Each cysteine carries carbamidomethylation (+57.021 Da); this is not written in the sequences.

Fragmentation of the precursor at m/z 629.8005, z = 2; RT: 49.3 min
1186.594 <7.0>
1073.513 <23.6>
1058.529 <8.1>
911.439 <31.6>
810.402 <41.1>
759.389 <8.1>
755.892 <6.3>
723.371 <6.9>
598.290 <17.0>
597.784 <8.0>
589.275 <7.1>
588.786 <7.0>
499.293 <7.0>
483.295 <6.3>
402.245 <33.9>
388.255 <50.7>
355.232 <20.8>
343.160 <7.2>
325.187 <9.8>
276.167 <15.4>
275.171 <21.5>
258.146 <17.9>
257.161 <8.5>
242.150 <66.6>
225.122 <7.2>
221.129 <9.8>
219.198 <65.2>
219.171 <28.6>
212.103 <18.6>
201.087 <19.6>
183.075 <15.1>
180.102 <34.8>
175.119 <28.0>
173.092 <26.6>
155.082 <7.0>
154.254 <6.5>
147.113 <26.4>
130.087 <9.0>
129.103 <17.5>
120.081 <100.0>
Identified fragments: 147.113 y1 +K; 723.371 y6; 810.402 y7 +S; 911.439 y8 +T; 1058.529 y9 +F; 201.087 b2 +EA; 129.103 y1-H2O; 130.087 y1-NH3; 183.075 b2-H2O; 173.092 a2; 120.081 imm(F)
Sequence: EAFTSNSFEVK (0.99)
Modified residues: none | Molecular formula: C56H83N13O20 | Monoisotopic mass: 1257.5877 Da | Error: -1.0 ppm | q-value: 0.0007 | Protein match: Hephaestus, isoform Y (heph, A0A0B4K6W9) | Protein positions: 839-849 | Protein's organism: Drosophila melanogaster | Observed mass: 1257.586 Da

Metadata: Source organism: Drosophila melanogaster. Digested with trypsin. The measurements used Q Exactive HF as the mass spectrometer and HCD for fragmentation.